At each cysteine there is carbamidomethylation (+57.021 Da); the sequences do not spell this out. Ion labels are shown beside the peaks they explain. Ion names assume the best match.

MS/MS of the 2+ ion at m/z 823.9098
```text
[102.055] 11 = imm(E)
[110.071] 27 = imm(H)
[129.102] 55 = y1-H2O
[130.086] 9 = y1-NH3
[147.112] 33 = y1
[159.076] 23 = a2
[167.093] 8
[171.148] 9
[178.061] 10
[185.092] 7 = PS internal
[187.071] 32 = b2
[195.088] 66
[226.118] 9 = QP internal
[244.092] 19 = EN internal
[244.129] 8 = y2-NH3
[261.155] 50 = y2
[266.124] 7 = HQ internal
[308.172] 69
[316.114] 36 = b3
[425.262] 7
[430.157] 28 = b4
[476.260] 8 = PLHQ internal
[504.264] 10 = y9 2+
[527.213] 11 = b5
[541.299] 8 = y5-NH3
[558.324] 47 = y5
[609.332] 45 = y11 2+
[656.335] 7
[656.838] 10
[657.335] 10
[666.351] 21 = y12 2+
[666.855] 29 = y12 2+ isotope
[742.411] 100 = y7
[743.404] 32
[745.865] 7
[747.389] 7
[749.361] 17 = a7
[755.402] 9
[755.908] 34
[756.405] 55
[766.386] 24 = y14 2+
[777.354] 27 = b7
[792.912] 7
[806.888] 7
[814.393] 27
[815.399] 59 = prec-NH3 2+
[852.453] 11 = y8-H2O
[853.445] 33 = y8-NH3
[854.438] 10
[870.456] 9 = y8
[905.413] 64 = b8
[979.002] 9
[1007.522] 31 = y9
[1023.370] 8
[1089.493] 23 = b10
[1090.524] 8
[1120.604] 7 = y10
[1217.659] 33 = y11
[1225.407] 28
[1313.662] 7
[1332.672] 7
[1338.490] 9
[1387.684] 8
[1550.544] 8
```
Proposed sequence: DAENPLHQPSPSLNK
Confidence: 99%
Mods: none; Theoretical neutral mass: 1645.8060 Da; Intensity explained: 67%; Protein match: Hydroxyacyl-coenzyme A dehydrogenase, mitochondrial (HADH, Q16836); Residues: 281-295; Taxon: Homo sapiens; Precursor neutral mass: 1645.805 Da; Residues the ladder does not order: P9-S10, P11-L13

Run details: Sample source (organism): Homo sapiens. Sample details: method: Q Exactive, LC-MS/MS. Frag. method: HCD.